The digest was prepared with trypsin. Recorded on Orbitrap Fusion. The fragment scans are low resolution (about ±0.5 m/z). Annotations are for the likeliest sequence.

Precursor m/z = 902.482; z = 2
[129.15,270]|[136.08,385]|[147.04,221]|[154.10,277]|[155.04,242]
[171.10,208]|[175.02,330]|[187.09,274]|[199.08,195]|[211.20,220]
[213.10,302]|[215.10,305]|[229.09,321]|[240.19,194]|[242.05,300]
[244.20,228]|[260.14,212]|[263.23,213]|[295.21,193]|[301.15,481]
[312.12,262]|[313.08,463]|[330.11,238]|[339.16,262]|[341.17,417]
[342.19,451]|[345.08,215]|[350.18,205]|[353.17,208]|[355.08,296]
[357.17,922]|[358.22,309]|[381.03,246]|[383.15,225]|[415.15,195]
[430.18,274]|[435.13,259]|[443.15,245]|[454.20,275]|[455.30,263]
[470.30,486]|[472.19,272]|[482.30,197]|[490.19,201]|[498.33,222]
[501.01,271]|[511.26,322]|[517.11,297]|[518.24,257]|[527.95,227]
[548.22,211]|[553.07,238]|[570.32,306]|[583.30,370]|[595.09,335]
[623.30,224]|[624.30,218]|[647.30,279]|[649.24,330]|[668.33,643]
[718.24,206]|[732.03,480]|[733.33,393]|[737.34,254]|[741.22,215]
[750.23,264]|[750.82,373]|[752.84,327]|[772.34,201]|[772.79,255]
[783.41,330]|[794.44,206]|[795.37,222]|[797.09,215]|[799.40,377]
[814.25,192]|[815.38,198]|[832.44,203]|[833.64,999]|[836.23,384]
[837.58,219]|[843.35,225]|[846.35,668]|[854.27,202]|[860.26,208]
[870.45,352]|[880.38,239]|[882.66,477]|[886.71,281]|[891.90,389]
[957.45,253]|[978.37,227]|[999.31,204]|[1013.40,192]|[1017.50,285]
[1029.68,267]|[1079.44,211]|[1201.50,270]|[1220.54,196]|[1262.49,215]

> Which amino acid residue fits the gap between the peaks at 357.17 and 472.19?
Spacing 115.02 -> aspartate (D), residue mass 115.03.

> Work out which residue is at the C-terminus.
K, lysine.

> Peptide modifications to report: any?
None.

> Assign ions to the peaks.
147.04: y1, 260.14: y2, 357.17: y3, 472.19: y4, 668.33: y6, 799.40: y7, 870.45: y8, 957.45: y9, 752.84: y14^2+, 213.10: b2, 129.15: y1-18, 242.05: y2-18, 339.16: y3-18, 454.20: y4-18, 136.08: imm. Y, 358.22: y3 isotope

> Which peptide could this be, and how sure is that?
VISVDAYVSAMPVDPLK
Estimated confidence: 99%

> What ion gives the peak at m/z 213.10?
The peak at m/z 213.10 is assigned to b2, which represents the first 2 residues (VI), charge 1+.

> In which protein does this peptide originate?
Phytoene dehydrogenase (Tery_4011, Q10XJ3), residues 263 to 279.

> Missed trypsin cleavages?
Count: 0.